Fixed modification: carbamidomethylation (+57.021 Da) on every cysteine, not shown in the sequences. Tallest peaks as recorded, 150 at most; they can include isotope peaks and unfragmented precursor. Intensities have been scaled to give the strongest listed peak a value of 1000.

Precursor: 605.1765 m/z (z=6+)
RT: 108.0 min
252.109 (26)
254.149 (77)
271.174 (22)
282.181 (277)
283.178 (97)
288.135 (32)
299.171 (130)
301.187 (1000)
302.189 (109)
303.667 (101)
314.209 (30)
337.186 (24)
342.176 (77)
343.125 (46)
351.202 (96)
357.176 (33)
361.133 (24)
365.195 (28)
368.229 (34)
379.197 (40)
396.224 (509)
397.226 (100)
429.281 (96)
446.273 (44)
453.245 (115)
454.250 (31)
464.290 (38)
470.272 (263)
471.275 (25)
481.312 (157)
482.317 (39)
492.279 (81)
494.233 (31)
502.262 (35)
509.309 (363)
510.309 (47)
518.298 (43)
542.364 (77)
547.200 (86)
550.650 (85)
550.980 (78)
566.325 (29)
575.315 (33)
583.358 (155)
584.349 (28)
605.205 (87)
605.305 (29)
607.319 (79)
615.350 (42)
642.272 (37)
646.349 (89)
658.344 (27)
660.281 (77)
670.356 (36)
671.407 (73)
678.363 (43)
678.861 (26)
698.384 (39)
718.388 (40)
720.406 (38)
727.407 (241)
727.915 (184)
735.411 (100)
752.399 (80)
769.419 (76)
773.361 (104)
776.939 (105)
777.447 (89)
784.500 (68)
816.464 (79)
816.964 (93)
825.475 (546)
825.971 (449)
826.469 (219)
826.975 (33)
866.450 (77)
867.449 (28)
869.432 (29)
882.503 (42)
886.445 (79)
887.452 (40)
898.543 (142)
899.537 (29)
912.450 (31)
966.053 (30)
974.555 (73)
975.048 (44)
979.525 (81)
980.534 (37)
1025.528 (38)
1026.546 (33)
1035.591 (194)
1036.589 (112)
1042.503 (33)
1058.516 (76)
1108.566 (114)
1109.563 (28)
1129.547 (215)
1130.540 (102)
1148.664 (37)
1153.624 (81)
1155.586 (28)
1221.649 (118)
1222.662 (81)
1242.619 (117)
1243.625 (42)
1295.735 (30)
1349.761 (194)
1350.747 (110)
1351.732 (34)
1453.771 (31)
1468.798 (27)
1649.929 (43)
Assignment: IISGSEADIKVGNALPLANIPVGTFIHNIELKPGK
Assignment confidence: high, 99%
Could also be: none
Modified residues: none
Molecular formula: C165H273N43O48
Theoretical neutral mass: 3625.0243 Da
Error: -2.5 ppm
Explained intensity: 62%
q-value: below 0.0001
Taxon: Streptococcus mutans
Observed mass: 3625.015 Da
Identified fragments:
| m/z | ion |
|---|---|
| 254.149 | internal-PVG |
| 282.181 | internal-ALP |
| 283.178 | y3-H2O |
| 299.171 | internal-NAL |
| 301.187 | y3 |
| 302.189 | y3 M+1 |
| 314.209 | b3 |
| 342.176 | internal-VGNA |
| 357.176 | internal-NIE |
| 361.133 | internal-SGSE |
| 365.195 | internal-IHN |
| 396.224 | internal-NALP |
| 397.226 | internal-NALP M+1 |
| 429.281 | y4 |
| 494.233 | internal-HNIE |
| 502.262 | internal-PVGTF |
| 509.309 | internal-PLANI |
| 510.309 | internal-PLANI M+1 |
| 518.298 | y9++ |
| 542.364 | y5 |
| 550.650 | y15+++ |
| 550.980 | y15+++ M+1 |
| 566.325 | y10-NH3++ |
| 615.350 | internal-PVGTFI |
| 658.344 | b7 |
| 671.407 | y6 |
| 678.363 | b14++ |
| 678.861 | b14++ M+1 |
| 727.407 | y13++ |
| 727.915 | y13++ M+1 |
| 773.361 | b8 |
| 776.939 | y14++ |
| 777.447 | y14++ M+1 |
| 784.500 | y7 |
| 816.464 | y15-H2O++ |
| 816.964 | y15-NH3++ |
| 825.475 | y15++ |
| 825.971 | y15++ M+1 |
| 826.469 | y15++ M+2 |
| 826.975 | y15++ M+3 |
| 886.445 | b9 |
| 887.452 | b9 M+1 |
| 898.543 | y8 |
| 966.053 | y18-NH3++ |
| 974.555 | y18++ |
| 975.048 | y18++ M+1 |
| 1035.591 | y9 |
| 1036.589 | y9 M+1 |
| 1148.664 | y10 |
| 1153.624 | b12-NH3 |
| 1295.735 | y11 |
| 1468.798 | b15 |
| 1649.929 | y15 |

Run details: Source organism: Streptococcus mutans serotype C. Proteins were proteolysed with trypsin. The mass spectrometer used for acquisition was Q Exactive HF.